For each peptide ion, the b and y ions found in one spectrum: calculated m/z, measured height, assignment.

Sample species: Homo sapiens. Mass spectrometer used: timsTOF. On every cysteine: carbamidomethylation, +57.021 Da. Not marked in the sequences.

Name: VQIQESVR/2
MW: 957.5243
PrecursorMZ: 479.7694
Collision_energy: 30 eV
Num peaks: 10
228.134 13 b2
274.187 13 y2
341.218 16 b3
361.219 21 y3
469.277 12 b4
490.262 36 y4
598.320 10 b5
618.321 100 y5
731.405 92 y6
859.463 16 y7

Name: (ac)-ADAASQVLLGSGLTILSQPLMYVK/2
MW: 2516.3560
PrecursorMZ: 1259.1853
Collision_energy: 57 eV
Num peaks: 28
229.082 14 b2
246.181 10 y2
300.119 6 b3
371.156 48 b4
409.245 25 y3
458.188 26 b5
540.285 11 y4
586.247 40 b6
653.369 8 y5
685.315 100 b7
750.422 52 y6
798.399 70 b8
878.480 8 y7
911.483 38 b9
965.512 15 y8
968.505 5 b10
1055.537 5 b11
1078.597 23 y9
1112.558 10 b12
1191.681 4 y10
1225.642 7 b13
1292.728 10 y11
1326.690 8 b14
1405.812 4 y12
1462.834 10 y13
1549.866 3 y14
1552.858 4 b16
1606.887 12 y15

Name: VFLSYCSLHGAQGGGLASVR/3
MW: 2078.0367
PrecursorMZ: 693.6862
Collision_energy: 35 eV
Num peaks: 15
247.144 57 b2
360.228 82 b3
432.257 23 y4
545.341 18 y5
555.294 69 y12++
611.836 67 y13++
655.352 60 y14++
659.383 52 y7
716.405 33 y8
816.899 92 y16++
860.415 94 y17++
916.957 100 y18++
972.522 57 y11
990.491 48 y19++
1109.581 40 y12

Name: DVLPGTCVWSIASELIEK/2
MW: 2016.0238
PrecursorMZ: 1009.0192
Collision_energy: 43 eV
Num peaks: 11
215.103 100 b2
328.187 58 b3
583.309 54 b6
631.366 60 y5
718.398 77 y6
743.339 28 b7
789.435 35 y7
842.408 49 b8
989.551 89 y9
1175.631 42 y10
1689.852 58 y15

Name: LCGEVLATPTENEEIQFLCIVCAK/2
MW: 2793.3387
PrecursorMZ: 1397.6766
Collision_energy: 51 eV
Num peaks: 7
477.249 47 y4
559.254 47 b5
672.339 35 b6
743.376 57 b7
750.364 100 y6
844.423 33 b8
1010.516 39 y8

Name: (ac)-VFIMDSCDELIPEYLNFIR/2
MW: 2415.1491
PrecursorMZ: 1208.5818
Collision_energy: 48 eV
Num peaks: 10
289.155 29 b2
402.239 100 b3
549.314 42 y4
735.338 28 b6
954.504 44 y7
1051.557 42 y8
1139.438 47 b9
1164.641 40 y9
1252.522 26 b10
1365.606 26 b11

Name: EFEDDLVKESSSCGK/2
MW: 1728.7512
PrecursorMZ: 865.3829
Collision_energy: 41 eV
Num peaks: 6
636.215 79 b5
749.299 44 b6
754.304 100 y7
882.399 79 y8
976.462 38 b8
1583.653 44 b14

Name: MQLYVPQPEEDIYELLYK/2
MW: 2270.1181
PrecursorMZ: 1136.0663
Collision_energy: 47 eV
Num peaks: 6
310.176 53 y2
373.190 84 b3
536.254 65 b4
635.322 100 b5
860.433 31 b7
1636.810 25 y13

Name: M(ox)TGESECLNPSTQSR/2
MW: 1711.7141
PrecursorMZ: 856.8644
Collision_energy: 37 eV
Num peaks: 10
435.154 75 b4
522.186 51 b5
651.229 65 b6
675.342 85 y6
789.385 92 y7
811.260 56 b7
924.344 54 b8
1038.387 100 b9
1062.500 80 y9
1191.542 82 y10

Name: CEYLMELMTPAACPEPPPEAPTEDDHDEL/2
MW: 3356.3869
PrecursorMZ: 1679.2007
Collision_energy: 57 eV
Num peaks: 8
697.268 93 b5
826.311 100 b6
939.395 45 b7
1070.427 86 y9
1070.436 66 b8
1171.483 90 b9
1339.573 35 b11
1464.613 45 y13

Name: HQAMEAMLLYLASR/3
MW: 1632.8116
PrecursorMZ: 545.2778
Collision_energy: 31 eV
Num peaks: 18
262.151 20 y2
266.125 24 b2
333.188 14 y3
334.645 12 b6++
337.162 12 b3
418.255 13 y7++
446.272 29 y4
468.202 7 b4
483.776 17 y8++
597.245 13 b5
609.336 100 y5
668.282 70 b6
722.420 59 y6
799.323 16 b7
835.504 15 y7
912.407 10 b8
966.544 12 y8
1025.491 11 b9

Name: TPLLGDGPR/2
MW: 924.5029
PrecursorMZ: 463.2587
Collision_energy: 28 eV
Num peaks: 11
312.192 46 b3
329.193 20 y3
425.276 26 b4
444.220 18 y4
501.242 100 y5
597.324 17 b6
614.326 63 y6
654.346 16 b7
727.410 79 y7
751.398 15 b8
824.462 31 y8